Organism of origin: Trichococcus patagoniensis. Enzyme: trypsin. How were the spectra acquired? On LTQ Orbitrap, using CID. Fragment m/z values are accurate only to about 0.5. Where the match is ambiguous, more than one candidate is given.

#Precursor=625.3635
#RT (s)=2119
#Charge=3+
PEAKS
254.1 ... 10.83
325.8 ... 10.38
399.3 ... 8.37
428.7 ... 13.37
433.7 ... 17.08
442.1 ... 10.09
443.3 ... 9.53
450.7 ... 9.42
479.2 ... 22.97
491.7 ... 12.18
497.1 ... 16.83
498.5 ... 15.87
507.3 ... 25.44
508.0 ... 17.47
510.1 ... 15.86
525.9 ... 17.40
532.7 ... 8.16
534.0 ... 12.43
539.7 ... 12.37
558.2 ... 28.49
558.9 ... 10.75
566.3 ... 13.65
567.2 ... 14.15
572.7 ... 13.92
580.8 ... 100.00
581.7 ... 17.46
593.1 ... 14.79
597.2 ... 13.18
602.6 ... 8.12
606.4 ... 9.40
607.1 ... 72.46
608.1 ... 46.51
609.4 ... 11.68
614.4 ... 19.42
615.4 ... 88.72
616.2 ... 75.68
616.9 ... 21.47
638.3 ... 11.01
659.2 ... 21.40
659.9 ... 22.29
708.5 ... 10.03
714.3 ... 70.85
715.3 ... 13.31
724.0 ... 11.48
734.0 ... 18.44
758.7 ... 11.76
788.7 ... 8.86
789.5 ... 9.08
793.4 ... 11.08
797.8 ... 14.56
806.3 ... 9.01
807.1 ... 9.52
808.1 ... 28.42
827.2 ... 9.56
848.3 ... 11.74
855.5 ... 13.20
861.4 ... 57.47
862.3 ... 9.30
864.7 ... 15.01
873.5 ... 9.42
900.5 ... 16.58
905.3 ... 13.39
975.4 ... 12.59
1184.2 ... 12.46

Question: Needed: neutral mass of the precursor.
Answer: 1873.069 Da [(m/z − 1.00728) × 3].

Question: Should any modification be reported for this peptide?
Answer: Negative.

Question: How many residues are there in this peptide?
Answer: Residue count: 18.

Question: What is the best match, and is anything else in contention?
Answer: {"KNRPIGSFLFVGPTGVGK": "very strong"}

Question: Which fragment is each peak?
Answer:
y6: 558.2
y7: 615.4
y8: 714.3
y9: 861.4
y17^2: 873.5
b3: 399.3
b5: 609.4
b8: 900.5
b8^2: 450.7
b9^2: 507.3
b10^2: 580.8
b17-H2O^2: 855.5
b17^2 or y17-H2O^2: 864.7
y8 13C: 715.3
y9 13C: 862.3

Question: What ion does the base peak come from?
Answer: The m/z 580.8 peak is b10^2, meaning the first 10 residues (KNRPIGSFLF), charge 2+.